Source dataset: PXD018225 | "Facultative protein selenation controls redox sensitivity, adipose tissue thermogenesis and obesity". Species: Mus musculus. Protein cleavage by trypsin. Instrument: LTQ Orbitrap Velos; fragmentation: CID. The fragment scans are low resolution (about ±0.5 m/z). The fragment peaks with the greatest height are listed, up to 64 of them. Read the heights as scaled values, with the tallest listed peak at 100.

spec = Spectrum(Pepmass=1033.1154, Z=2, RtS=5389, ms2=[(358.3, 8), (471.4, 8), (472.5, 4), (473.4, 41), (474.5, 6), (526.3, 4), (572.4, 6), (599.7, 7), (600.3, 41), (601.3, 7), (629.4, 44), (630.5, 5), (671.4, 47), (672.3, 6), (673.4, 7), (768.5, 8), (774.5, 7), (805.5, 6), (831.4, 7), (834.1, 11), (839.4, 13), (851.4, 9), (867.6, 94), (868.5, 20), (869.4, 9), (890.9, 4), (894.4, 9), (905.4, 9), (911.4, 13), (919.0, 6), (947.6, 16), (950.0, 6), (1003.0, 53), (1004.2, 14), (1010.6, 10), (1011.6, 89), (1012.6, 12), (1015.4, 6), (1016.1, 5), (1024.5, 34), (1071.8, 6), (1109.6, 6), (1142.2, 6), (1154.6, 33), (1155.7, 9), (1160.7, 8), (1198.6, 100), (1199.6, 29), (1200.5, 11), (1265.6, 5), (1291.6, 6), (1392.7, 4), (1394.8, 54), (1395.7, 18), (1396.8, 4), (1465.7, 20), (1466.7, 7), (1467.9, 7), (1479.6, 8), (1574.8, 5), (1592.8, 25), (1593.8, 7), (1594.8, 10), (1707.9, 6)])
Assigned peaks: 473.4 (y2 +PK[TMT6plex]), 673.4 (y4 +SL), 774.5 (y5 +T), 905.4 (y6 +M), 1198.6 (y9 +PPV), 1394.8 (y11 +PV), 1465.7 (y12 +A), 1594.8 (y13 +E), 1707.9 (y14 +L), 471.4 (b2 +[TMT6plex]-QL), 600.3 (b3 +E), 671.4 (b4 +A), 768.5 (b5 +P), 867.6 (b6 +V), 1160.7 (b9 +PPV), 1291.6 (b10 +M), 1392.7 (b11 +T), 1479.6 (b12 +S), 1592.8 (b13 +L), 947.6 (b7-NH3), 1574.8 (b13-H2O), 572.4 (a3), 839.4 (a6), 358.3 (b1 or y1-H2O), 1024.5 (parent-H2O(2+)), 474.5 (y2 iso1), 601.3 (b3 iso1), 672.3 (b4 iso1), 868.5 (b6 iso1), 1199.6 (y9 iso1), 1395.7 (y11 iso1), 1466.7 (y12 iso1), 1593.8 (b13 iso1)
Suggested sequence: [TMT6plex]-QLEAPVPPVMTSLPK[TMT6plex] [0.99]
PTMs: a TMT 6/10/11-plex tag on the N-terminus and a TMT 6/10/11-plex tag on K15; Mass error: +5.0 ppm; Intensity explained: 62%; Cleavages seen: 11 of 14; Source protein: Magnesium transporter MRS2 homolog, mitochondrial (Mrs2, Q5NCE8); Position in protein: 390-404; Taxon: Mus musculus; Neutral mass: 2064.216 Da; Order not shown by the fragments: P7-V9, P14-K15